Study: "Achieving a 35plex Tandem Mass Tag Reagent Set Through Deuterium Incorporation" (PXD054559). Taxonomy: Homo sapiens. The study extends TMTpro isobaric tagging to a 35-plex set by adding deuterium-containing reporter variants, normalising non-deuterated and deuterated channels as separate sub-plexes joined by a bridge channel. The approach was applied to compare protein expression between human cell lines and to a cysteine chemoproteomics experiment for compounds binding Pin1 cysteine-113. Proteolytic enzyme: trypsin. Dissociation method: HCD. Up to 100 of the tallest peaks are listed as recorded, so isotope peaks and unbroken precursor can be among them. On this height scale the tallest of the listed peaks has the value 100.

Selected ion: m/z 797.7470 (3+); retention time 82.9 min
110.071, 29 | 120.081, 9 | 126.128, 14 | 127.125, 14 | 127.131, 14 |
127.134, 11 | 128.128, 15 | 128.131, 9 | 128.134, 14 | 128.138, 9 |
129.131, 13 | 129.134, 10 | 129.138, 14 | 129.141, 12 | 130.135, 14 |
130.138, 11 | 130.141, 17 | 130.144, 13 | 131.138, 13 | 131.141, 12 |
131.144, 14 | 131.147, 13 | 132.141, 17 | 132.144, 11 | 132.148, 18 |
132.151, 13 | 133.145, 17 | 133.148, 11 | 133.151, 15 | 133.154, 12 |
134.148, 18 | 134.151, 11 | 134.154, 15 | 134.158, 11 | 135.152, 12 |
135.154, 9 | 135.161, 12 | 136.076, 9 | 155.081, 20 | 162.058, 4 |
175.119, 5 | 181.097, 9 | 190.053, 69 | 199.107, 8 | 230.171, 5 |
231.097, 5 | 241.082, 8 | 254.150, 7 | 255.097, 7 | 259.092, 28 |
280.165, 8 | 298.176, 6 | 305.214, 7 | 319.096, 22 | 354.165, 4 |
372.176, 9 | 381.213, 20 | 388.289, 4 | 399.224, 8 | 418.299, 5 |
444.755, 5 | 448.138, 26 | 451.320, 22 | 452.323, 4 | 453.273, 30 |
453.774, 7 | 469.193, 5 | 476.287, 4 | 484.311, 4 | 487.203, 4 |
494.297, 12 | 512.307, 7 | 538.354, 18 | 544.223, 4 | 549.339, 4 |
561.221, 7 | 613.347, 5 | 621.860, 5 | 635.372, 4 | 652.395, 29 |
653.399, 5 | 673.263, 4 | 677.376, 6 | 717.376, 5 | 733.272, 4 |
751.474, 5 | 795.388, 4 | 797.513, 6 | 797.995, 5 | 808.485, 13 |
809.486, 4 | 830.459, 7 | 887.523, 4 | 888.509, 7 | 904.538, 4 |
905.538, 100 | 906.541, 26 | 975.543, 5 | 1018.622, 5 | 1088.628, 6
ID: (+42.01)-M(+15.99)EELDGEPTVTLIPGVNSK(+304.21)
Confidence: secure
Formula: C97[13C]7H172N22[15N]2O37S
Calculated monoisotopic mass: 2390.2211 Da
Precursor error: -0.8 ppm
Cleavages seen: 11 of 18
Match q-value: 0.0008
Protein: Nuclear pore complex protein Nup85 (NUP85, Q9BW27)
Measured neutral mass: 2390.219 Da
Order not fixed by the main ion series: D5-G6, E7-L12, G15-V16
Peak assignments: [(905.538, "y_6"), (190.053, "b_1"), (453.273, "y_6^2"), (652.395, "y_3"), (259.092, "internal EE"), (448.138, "b_3"), (906.541, "y_6+i"), (319.096, "b_2"), (451.320, "y_1"), (155.081, "internal PG"), (134.148, "reporter"), (132.148, "reporter"), (538.354, "y_2"), (132.141, "reporter"), (133.145, "reporter"), (130.141, "reporter"), (133.151, "reporter"), (128.128, "reporter"), (134.154, "reporter"), (126.128, "reporter"), (130.135, "reporter"), (129.138, "reporter"), (128.134, "reporter"), (131.144, "reporter"), (127.131, "reporter"), (127.125, "reporter"), (129.131, "reporter"), (808.485, "y_5"), (131.147, "reporter"), (131.138, "reporter"), (130.144, "reporter"), (132.151, "reporter"), (131.141, "reporter"), (135.152, "reporter"), (129.141, "reporter"), (133.154, "reporter"), (135.161, "reporter"), (134.151, "reporter"), (127.134, "reporter"), (130.138, "reporter"), (133.148, "reporter"), (134.158, "reporter"), (132.144, "reporter"), (129.134, "reporter"), (128.138, "reporter"), (128.131, "reporter"), (135.154, "reporter"), (181.097, "internal PT-18"), (372.176, "internal EEL"), (199.107, "internal PT"), (280.165, "internal PTV-18"), (399.224, "internal PTVT"), (241.082, "internal EE-18"), (888.509, "y_6-17"), (254.150, "internal PGV"), (255.097, "b_2-64"), (305.214, "intact tag"), (512.307, "internal PTVTL"), (453.774, "y_6^2+i"), (561.221, "b_4"), (298.176, "internal PTV"), (653.399, "y_3+i"), (231.097, "internal EE-28"), (1018.622, "y_7"), (444.755, "y_6-17^2"), (635.372, "y_3-17"), (487.203, "internal EELD"), (733.272, "b_6"), (887.523, "y_6-18"), (162.058, "a_1"), (354.165, "internal EEL-18"), (809.486, "y_5+i"), (452.323, "y_1+i")]